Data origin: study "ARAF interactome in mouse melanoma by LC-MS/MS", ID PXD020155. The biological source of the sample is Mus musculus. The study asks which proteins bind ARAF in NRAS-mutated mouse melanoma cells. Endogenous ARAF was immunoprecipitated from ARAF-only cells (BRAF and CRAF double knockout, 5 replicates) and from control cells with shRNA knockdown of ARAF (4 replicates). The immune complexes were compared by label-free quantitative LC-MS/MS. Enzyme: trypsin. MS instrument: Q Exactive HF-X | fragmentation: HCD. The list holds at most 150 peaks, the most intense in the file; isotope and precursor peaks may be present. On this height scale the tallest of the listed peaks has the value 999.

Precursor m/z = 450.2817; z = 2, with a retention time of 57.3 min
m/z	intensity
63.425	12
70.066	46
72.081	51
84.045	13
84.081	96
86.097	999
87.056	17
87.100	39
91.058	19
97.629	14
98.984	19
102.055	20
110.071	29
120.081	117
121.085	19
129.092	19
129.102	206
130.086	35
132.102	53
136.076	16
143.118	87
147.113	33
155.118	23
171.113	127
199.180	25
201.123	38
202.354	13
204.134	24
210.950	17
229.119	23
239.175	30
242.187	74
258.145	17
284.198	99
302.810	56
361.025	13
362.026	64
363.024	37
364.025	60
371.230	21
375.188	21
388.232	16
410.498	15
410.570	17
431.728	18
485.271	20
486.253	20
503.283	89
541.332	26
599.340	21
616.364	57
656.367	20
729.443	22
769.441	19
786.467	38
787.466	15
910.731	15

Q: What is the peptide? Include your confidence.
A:
* LGLLKENL | 99%

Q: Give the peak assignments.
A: immonium E-18 84.05, immonium K-17 84.08, immonium L/I 86.10, immonium N 87.06, immonium L/I iso1 87.10, immonium E 102.06, y1 132.10, a2 143.12, b2 171.11, y2-17 229.12, int(LK) 242.19, int(KE) 258.15, b3 284.20, int(LKE) 371.23, y3 375.19, y4-18 485.27, y4-17 486.25, y4 503.28, y5-17 599.34, y5 616.36, y6 729.44, y7-17 769.44, y7 786.47, y7 iso1 787.47

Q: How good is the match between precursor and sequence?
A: The calculated m/z equals 450.2817; accordingly, the error equals +0.1 ppm.

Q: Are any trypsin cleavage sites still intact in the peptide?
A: 1 (after K5).

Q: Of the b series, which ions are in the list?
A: b2 and b3.

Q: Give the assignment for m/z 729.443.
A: The peak at m/z 729.443 comes from y6, that is, the last 6 residues (LLKENL), charge 1+.